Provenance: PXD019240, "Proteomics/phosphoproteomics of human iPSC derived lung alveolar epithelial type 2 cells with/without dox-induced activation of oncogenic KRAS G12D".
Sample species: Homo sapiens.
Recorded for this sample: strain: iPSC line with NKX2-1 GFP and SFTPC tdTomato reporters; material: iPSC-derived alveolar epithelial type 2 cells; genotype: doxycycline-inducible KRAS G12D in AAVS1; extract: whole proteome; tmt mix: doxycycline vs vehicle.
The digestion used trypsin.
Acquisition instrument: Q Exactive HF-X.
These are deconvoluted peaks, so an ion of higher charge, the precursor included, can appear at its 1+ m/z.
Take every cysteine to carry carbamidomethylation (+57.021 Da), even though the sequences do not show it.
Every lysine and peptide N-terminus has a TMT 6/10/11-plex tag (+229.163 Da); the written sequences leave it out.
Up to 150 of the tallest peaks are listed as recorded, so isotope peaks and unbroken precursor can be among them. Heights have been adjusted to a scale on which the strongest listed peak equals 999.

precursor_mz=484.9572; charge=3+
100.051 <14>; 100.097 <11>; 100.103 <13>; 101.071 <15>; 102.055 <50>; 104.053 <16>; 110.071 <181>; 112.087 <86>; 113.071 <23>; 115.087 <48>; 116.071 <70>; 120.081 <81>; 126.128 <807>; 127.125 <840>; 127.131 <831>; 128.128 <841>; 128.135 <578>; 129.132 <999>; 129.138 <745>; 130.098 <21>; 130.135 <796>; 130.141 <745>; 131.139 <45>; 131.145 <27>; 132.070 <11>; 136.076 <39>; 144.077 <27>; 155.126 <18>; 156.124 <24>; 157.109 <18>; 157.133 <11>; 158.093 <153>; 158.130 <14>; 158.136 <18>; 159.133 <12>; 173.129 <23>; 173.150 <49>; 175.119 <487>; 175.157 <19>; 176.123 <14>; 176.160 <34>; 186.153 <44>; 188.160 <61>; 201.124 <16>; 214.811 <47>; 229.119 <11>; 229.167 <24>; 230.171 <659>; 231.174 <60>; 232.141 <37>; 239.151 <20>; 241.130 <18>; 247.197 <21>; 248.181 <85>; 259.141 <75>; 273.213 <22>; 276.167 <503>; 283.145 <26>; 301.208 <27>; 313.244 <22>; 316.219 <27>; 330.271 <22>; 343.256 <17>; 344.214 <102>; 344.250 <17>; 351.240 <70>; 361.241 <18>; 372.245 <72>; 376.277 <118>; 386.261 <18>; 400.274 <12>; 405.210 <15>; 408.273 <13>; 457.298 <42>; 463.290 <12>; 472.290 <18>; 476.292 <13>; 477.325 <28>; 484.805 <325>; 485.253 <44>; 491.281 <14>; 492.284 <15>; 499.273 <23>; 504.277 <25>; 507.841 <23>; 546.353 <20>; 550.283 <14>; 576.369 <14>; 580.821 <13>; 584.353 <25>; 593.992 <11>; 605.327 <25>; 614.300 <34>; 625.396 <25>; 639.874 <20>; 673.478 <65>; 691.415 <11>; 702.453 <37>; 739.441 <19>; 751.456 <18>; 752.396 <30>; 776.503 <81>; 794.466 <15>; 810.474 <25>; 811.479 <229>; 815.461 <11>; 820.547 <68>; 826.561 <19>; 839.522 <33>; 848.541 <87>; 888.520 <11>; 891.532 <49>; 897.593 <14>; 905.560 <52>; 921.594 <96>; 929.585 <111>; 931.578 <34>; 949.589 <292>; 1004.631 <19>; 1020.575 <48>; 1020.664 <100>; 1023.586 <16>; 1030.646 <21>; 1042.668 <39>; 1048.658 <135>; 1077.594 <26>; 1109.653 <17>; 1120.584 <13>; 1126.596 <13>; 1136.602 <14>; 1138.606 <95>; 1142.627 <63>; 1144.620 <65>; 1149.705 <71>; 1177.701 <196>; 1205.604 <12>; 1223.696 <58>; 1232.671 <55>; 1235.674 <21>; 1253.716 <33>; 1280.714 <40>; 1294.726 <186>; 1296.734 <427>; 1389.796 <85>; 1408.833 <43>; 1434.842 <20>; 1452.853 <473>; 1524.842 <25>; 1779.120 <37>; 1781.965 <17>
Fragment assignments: 102.06 (imm E); 112.09 (imm R-NH3); 120.08 (imm F); 126.13 (reporter ion); 127.13 (reporter ion); 127.13 (reporter ion); 128.13 (reporter ion); 128.14 (reporter ion); 129.13 (reporter ion); 129.14 (reporter ion); 130.14 (reporter ion); 130.14 (reporter ion); 131.14 (reporter ion); 131.15 (reporter ion); 157.11 (y1-H2O); 158.09 (y1-NH3); 175.12 (y1); 176.12 (y1 M+1); 230.17 (whole tag); 231.17 (whole tag M+1); 259.14 (y2-NH3); 276.17 (y2); 316.22 (a1); 344.21 (b1); 351.24 (b2^2+); 405.21 (y3); 504.28 (y4); 605.33 (y5); 639.87 (b7^2+); 673.48 (a2); 752.40 (y6); 820.55 (a3); 848.54 (b3); 921.59 (a4); 931.58 (b4-H2O); 949.59 (b4); 1020.66 (a5); 1030.65 (b5-H2O); 1048.66 (b5); 1109.65 (y7); 1149.71 (a6); 1177.70 (b6); 1452.85 (precursor)
Putative peptide: NKFTVETR - 99%
Chemical formula: C59[13C]8H111N15[15N]2O18 | Precursor error: -0.3 ppm | Share of listed intensity explained: 72% | Cleavages seen: 7 of 7 | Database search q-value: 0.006 | Protein's organism: Homo sapiens | Stretches of unproven order: none